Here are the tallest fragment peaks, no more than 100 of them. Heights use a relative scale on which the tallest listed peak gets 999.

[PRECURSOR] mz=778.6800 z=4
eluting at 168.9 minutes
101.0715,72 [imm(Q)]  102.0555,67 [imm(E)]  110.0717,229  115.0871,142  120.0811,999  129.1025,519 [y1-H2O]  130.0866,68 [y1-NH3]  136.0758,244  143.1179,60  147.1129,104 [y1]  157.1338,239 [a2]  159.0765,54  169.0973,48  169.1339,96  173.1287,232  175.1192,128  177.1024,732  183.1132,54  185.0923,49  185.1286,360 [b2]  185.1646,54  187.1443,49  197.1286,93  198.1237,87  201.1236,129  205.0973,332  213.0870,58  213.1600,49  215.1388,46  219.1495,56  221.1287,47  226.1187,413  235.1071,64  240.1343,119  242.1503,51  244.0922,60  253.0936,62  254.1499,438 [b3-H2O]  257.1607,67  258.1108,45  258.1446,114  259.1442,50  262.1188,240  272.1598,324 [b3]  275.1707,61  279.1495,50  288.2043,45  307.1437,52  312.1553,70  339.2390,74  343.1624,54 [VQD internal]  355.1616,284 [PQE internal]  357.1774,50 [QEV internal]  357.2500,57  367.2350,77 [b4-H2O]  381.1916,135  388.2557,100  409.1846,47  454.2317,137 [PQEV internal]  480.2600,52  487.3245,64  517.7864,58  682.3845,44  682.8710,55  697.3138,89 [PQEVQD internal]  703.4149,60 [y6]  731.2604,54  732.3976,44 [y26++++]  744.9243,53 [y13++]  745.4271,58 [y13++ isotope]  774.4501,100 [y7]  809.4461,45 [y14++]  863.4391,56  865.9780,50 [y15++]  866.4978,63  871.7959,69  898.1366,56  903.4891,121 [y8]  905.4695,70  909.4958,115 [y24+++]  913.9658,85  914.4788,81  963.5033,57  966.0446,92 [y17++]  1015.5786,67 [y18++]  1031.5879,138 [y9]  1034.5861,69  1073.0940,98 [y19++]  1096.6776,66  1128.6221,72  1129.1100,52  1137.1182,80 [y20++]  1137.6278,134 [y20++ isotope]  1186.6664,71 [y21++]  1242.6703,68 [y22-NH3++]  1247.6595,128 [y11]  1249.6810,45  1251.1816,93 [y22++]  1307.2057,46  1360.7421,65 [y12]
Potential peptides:
* IASLPQEVQDVSLLEKITDKEAAERLSK picked at isotope +1 | fairly confident
Modifications: none
Share of listed intensity explained: 39%
Bonds covered: 19 of 27
Source protein: Regulation of nuclear pre-mRNA domain-containing protein 1B (RPRD1B, Q9NQG5)
Position in protein: 201-228
Protein's organism: Homo sapiens
Observed mass: 3110.691 Da (M+1 peak)

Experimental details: The sample is from Homo sapiens. Conditions of this sample: material: peripheral blood mononuclear cells; treatment: inflammatory stimulation plus dexamethasone; extract: nuclear proteins; method: Q Exactive LC-MS/MS. Protease used: trypsin. Fragmentation by HCD.